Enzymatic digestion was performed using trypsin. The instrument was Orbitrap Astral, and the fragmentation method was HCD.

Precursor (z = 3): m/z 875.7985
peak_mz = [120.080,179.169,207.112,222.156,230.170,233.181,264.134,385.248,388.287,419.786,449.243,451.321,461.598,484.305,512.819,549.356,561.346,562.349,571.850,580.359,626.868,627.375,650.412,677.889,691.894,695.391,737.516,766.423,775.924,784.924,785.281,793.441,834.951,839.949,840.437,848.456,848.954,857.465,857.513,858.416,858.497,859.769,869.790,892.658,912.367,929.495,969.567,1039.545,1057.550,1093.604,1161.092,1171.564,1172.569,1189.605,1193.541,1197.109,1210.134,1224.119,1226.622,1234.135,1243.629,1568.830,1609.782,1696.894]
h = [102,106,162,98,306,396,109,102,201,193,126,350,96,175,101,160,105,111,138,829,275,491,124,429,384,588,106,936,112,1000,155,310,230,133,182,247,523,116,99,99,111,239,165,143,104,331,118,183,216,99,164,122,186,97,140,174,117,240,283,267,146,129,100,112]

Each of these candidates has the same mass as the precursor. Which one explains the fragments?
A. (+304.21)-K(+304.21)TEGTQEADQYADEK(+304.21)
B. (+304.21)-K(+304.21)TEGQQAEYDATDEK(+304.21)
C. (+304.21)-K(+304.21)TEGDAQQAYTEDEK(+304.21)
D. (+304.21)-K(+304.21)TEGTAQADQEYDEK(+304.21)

Candidate A.

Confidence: confident, 99%
Peak assignments: 419.79 = b2 2+, 451.32 = y1, 484.31 = b3 2+, 512.82 = b4 2+, 562.35 = y2-H2O, 580.36 = y2, 627.38 = b6 2+, 691.89 = b7 2+, 695.39 = y3, 737.52 = b1, 766.42 = y4, 775.92 = b9-H2O 2+, 784.92 = b9 2+, 839.95 = b10-H2O 2+, 840.44 = b10-NH3 2+, 848.95 = b10 2+, 869.79 = parent-H2O 3+, 929.50 = y5, 1039.55 = y6-H2O, 1057.55 = y6, 1172.57 = y7, 1243.63 = y8, 1568.83 = b9, 1696.89 = b10